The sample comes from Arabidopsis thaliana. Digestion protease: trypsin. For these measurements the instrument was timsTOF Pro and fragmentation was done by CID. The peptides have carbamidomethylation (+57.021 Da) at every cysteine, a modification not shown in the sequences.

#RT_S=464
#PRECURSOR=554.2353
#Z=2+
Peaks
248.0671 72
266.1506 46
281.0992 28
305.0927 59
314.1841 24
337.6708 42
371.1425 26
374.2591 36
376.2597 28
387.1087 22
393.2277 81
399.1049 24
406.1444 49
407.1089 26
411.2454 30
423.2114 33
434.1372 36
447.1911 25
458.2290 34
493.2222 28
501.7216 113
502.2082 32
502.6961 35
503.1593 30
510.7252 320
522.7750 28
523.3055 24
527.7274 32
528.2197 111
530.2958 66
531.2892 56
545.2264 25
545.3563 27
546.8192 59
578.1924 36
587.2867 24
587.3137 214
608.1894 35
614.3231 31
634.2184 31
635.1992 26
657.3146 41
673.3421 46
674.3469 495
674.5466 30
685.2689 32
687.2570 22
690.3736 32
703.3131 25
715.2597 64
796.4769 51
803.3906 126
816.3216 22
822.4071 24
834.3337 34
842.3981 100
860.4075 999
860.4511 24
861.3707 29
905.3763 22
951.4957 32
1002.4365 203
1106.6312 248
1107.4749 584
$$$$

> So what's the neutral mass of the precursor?
Applying (m/z − 1.00728) × 2 yields 1106.456 Da.

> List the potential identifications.
SCGESGHFAR
Posterior probability: 99%
Not ruled out: -

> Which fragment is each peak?
b2 at 248.07, b3 at 305.09, y6^2 at 337.67, y3 at 393.23, a4 at 406.14, b4 at 434.14, y9-H2O^2 at 501.72, y9-NH3^2 at 502.21, b5-H2O at 503.16, y9^2 at 510.73, y4 at 530.30, precursor-H2O^2 at 545.23, b6 at 578.19, y5 at 587.31, y6-NH3 at 657.31, y6 at 674.35, a7 at 687.26, b7 at 715.26, y7 at 803.39, y8-H2O at 842.40, y8 at 860.41, y9-H2O at 1002.44, precursor at 1107.47

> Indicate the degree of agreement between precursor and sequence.
By calculation the m/z is 554.2354, which means an error of -0.3 ppm.